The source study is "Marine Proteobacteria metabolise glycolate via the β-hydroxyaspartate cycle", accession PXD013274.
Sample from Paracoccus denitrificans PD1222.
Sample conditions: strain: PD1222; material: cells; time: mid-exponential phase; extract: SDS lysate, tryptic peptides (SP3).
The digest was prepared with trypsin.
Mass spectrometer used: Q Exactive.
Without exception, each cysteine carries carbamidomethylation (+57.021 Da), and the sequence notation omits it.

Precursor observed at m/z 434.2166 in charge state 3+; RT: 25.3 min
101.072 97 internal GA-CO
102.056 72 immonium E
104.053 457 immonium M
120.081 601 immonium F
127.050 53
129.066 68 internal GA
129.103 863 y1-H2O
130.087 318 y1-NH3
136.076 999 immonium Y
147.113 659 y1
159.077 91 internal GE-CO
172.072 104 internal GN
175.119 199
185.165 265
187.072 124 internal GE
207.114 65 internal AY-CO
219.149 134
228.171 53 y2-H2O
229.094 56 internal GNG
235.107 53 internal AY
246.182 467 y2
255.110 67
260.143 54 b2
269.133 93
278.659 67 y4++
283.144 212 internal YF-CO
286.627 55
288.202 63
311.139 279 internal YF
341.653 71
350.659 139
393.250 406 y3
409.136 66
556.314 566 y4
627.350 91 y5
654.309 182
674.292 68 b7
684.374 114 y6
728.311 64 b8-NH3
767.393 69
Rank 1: MKGEGNGAYFVK (confidence 99%)
Chemical formula: C58H89N15O17S; Precursor error: -0.1 ppm; Bonds covered: 7 of 11; Source protein: Glutamate dehydrogenase (Pden_3872, A1B8U4); Species: Paracoccus denitrificans